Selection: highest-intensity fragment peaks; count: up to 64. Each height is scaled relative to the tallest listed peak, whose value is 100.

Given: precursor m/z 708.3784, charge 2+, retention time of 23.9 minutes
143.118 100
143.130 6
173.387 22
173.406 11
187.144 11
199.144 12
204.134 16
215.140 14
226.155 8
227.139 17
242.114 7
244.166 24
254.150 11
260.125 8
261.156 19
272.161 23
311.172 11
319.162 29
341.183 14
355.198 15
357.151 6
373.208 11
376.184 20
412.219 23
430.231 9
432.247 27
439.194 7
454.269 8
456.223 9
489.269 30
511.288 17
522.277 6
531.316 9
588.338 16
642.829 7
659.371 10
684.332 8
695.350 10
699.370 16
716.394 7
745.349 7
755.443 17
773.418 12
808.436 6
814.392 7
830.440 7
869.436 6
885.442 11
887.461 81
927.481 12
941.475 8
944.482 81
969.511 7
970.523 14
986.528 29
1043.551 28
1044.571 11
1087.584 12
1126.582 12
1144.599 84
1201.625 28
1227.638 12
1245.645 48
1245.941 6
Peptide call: LTASGAIESRPGGIS (55%)
Neutral mass: 1414.742 Da
Labelled peaks:
m/z 187.144: a2
m/z 215.140: b2
m/z 355.198: b4-H2O
m/z 373.208: b4
m/z 412.219: b5-H2O
m/z 430.231: b5
m/z 522.277: y11++
m/z 642.829: y14-H2O++
m/z 699.370: prec-H2O++
m/z 830.440: b9
m/z 969.511: b10-NH3
m/z 986.528: b10
m/z 1043.551: y11
m/z 1201.625: y13

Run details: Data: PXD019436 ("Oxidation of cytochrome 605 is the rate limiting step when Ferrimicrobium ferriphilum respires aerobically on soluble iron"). In terms of species, the sample is from Ferrimicrobium acidiphilum DSM 19497. Sample details: run type: fraction series; strain: DSM 19497; material: cells; fraction: basic reverse phase fraction 07. enzyme=trypsin. Note that the data were acquired on Orbitrap Fusion with HCD fragmentation.